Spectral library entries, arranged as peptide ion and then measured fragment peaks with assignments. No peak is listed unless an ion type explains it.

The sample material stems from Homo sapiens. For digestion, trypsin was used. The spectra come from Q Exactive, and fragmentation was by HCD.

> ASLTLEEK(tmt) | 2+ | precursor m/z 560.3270
159.077 9 b2
173.129 6 int. SL-CO
187.144 32 int. LT-CO
197.129 19 int. LT-H2O
201.123 6 int. SL
215.139 30 int. LT
230.170 83 tag ion
254.150 24 b3-H2O
272.160 6 b3
284.160 18 int. SLT-H2O
302.171 7 int. SLT
355.197 25 b4-H2O
373.208 12 b4
376.275 74 y1
487.308 12 y2-H2O
505.318 66 y2
616.350 23 y3-H2O
634.361 100 y3
747.445 48 y4
848.493 29 y5
Certainty: 99%

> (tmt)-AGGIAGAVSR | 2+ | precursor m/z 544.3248
158.092 17 y1-NH3
175.119 48 y1
230.170 100 tag ion
245.124 21 y2-NH3
273.212 14 a1
301.207 14 b1
415.250 14 b3
500.338 12 a4
528.335 19 b4
535.319 9 precursor-H2O^2
599.373 14 b5
656.393 52 b6
699.434 19 a7
727.429 47 b7
787.442 24 y9
826.500 13 b8
Certainty: 99%

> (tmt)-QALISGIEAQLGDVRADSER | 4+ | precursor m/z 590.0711
175.119 29 y1
200.103 10 int. AQ
230.170 23 tag ion
330.234 6 a1
358.229 28 b1
391.194 34 y3
401.271 10 a2
416.718 77 y7^2
429.266 79 b2
442.242 9 int. DVRA
502.742 9 y9^2
514.355 13 a3
542.351 100 b3
559.284 17 y10^2
577.259 10 y5
614.802 7 y11-NH3^2
623.313 9 y11^2
655.435 26 b4
658.832 34 y12^2
714.346 7 y13-H2O^2
714.849 7 y13-H2O^2+i
716.332 6 y6-NH3
723.353 37 y13^2
742.468 15 b5
781.477 13 b6-H2O
799.489 38 b6
808.405 9 y15^2
815.396 7 y7-NH3
851.921 14 y16^2
987.450 14 y9-NH3
1100.532 8 y10-NH3
Certainty: 99%

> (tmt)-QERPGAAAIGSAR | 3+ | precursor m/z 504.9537
158.092 42 y1-NH3
175.119 100 y1
226.119 25 int. PGA
230.170 99 tag ion
322.190 26 b3^2
358.229 31 b1
390.210 52 y4
426.233 20 b6-NH3^2
487.271 40 b2
503.293 44 y5
574.333 34 y6
590.834 50 b10^2
625.347 20 b11-H2O^2
626.346 43 b3-NH3
634.347 24 b11^2
634.853 29 b11^2+i
645.367 35 y7
716.402 26 y8
773.425 19 y9
780.423 41 b5-NH3
851.455 19 b6-NH3
870.479 89 y10
Certainty: 99%